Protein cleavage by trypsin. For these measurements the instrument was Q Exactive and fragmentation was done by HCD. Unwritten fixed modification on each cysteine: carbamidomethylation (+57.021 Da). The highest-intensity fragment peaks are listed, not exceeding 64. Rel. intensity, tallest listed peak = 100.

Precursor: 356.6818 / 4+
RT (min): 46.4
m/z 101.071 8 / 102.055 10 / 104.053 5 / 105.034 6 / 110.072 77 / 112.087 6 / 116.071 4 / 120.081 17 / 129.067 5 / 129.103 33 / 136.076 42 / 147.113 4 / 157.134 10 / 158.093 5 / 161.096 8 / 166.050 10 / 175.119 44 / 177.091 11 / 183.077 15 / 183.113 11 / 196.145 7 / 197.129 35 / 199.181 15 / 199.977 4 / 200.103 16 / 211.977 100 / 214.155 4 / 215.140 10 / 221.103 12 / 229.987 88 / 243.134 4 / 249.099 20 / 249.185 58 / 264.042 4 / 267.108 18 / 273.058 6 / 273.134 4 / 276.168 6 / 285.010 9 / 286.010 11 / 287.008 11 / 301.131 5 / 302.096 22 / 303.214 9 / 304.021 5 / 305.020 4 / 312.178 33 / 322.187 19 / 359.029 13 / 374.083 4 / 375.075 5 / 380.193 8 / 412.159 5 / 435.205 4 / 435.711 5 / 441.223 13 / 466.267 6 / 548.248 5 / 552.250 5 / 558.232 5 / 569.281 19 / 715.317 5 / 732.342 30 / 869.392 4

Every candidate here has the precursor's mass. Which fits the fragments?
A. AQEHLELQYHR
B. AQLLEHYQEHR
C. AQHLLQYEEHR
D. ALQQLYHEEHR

Answer: B

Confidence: secure, 99%
Ion assignments: 175.119 y1 | 312.178 y2 | 441.223 y3 | 569.281 y4 | 732.342 y5 | 869.392 y6 | 435.205 y6(2+) | 200.103 b2 | 158.093 y1-NH3 | 552.250 y4-NH3 | 715.317 y5-NH3 | 183.077 b2-NH3 | 380.193 internal-LEH | 558.232 internal-EHYQ | 101.071 immonium Q | 102.055 immonium E | 110.072 immonium H | 112.087 immonium R-NH3 | 136.076 immonium Y